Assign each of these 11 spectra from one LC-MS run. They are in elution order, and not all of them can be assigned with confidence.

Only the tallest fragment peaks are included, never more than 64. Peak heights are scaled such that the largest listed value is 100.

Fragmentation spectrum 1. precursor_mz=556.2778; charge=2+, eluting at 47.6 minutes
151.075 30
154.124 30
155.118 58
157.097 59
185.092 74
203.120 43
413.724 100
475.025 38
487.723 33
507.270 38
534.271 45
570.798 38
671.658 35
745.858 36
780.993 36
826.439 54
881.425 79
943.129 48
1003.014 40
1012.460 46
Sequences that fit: none found

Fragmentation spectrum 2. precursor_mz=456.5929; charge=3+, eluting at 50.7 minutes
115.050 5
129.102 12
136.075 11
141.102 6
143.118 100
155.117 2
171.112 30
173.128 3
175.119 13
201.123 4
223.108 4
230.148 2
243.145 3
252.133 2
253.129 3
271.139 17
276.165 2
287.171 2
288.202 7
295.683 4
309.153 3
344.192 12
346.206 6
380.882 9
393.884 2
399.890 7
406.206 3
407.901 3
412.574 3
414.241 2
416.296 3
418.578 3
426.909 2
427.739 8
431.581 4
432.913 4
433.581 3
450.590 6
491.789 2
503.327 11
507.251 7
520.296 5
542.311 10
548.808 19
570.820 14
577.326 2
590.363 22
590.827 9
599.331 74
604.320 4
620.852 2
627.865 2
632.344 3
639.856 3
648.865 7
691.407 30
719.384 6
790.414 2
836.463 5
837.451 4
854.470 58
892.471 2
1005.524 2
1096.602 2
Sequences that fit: unknown

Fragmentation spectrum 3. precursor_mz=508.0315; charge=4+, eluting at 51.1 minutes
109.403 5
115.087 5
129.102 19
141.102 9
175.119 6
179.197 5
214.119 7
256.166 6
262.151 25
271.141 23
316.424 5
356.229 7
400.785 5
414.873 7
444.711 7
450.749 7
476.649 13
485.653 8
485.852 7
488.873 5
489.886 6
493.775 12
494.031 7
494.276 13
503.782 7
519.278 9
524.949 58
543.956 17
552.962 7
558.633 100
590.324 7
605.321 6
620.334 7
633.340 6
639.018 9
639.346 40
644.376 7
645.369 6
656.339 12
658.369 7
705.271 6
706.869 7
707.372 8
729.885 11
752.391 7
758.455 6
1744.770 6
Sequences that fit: unassigned

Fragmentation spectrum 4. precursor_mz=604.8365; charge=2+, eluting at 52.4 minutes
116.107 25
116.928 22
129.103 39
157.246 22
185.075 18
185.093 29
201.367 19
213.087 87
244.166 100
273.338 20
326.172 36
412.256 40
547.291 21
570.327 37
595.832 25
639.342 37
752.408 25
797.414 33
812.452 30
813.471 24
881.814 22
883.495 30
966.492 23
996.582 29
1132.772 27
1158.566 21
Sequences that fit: unassigned

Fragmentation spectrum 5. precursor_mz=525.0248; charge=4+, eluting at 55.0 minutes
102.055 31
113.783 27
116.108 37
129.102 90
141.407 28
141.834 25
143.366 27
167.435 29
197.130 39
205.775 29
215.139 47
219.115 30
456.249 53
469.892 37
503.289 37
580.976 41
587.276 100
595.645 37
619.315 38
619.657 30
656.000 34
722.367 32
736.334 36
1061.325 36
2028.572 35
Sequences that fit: none found

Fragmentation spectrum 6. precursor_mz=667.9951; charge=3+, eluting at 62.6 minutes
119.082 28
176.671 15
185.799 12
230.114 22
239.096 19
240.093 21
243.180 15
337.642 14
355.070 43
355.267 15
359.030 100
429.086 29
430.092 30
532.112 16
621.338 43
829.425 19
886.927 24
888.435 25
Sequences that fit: {"TQDDDTVNK[GG]LHPVYSR": "60%", "anything else": "40%"}
Interpreted peaks: 621.338: y(5)+, 886.927: y(14)++, 230.114: b(2)+, 829.425: y(13)++

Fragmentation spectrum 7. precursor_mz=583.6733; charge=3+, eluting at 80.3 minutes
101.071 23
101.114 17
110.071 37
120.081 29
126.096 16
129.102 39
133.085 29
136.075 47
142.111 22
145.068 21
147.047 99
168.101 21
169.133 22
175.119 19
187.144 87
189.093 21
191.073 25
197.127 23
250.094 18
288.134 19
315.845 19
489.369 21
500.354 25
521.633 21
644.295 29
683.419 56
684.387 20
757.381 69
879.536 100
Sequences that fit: {"TK[GG]DGQILPVPNVVVR": "85%", "anything else": "15%"}
Interpreted peaks: 879.536: y(8)+, 757.381: b(6)+, 683.419: y(6)+, 644.295: b(5)+, 101.071: Imm-Q, 175.119: y(1)+

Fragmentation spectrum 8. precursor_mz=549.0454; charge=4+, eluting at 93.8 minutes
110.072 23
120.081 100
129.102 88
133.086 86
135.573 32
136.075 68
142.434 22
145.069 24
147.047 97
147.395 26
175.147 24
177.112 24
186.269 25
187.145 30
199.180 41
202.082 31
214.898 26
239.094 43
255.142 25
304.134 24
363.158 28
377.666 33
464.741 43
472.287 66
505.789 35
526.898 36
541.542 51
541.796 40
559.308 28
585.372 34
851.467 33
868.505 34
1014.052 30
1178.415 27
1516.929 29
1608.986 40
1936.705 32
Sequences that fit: no confident match

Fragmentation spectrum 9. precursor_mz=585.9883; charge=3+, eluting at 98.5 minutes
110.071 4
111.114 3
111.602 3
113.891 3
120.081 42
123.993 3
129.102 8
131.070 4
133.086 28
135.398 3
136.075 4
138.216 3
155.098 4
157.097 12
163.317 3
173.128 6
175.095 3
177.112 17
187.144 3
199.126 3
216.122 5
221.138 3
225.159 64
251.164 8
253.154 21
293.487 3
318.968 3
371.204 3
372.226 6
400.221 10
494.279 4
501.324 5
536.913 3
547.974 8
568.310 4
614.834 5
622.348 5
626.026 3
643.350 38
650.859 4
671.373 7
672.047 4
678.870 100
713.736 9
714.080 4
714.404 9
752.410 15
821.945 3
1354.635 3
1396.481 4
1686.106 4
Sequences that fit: none found

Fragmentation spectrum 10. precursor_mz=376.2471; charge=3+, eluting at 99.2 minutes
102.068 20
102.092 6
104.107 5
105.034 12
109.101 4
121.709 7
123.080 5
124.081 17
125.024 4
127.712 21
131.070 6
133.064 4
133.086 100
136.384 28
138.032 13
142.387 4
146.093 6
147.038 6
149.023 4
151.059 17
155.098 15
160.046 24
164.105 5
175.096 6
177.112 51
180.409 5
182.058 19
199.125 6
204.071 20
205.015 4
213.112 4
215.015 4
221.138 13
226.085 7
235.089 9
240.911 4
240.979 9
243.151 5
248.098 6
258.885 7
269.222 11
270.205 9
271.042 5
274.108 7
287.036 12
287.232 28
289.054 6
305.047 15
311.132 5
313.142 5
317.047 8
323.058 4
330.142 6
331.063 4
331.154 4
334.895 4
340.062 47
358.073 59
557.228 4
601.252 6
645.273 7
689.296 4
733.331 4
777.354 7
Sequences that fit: unidentified

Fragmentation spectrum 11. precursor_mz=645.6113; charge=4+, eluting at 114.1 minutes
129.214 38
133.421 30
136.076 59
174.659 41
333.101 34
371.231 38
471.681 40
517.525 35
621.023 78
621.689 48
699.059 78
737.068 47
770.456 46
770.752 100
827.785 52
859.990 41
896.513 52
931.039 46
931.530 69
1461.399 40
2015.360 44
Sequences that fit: {"VGLTNYAAAYC[Carbamidomethyl]TGLLLARRLLNR": "30%", "anything else": "70%"}
Interpreted peaks: 770.752: y(20)+++, 699.059: y(18)+++, 621.023: y(16)+++, 136.076: Imm-Y, 737.068: y(19)+++, 931.039: y(16)++, 859.990: y(14)++, 371.231: b(4)+

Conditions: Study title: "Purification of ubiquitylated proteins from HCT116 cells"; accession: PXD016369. The sample is from Homo sapiens. The study asks which proteins become ubiquitylated when human colon carcinoma cells are exposed to hyperosmotic stress. HCT116 cells were treated with 0.2 M sucrose for 0, 15 or 30 min in two biological replicate experiments, and di-Gly (ubiquitin remnant) peptides were profiled label-free. Experimental condition: strain: HCT116; material: cells; health: colon carcinoma; treatment: untreated; dose: 0 M; time: 0 min; extract: di-Gly peptide enrichment of TUBE-captured ubiquitylated proteins. Proteins were digested with trypsin. Instrument = Q Exactive.